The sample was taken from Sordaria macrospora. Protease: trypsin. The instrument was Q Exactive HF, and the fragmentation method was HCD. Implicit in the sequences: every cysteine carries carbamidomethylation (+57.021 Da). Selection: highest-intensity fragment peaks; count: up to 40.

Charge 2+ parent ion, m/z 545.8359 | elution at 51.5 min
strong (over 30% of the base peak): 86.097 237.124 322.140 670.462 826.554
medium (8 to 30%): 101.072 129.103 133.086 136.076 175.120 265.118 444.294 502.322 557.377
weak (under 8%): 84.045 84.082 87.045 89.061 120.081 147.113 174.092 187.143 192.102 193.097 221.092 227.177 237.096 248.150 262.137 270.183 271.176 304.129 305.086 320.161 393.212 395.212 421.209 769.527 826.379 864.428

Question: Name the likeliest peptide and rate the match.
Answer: TYGVIIGVLR, 99%

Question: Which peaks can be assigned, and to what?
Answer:
237.12  a2
826.55  y8
670.46  y6
86.10  imm(L/I)
322.14  b3
265.12  b2
557.38  y5
136.08  imm(Y)
444.29  y4
175.12  y1
393.21  a4
270.18  int GVI
193.10  int YG-CO
769.53  y7
221.09  int YG
421.21  b4
304.13  b3-H2O
271.18  y2-NH3
320.16  int YGV
227.18  int II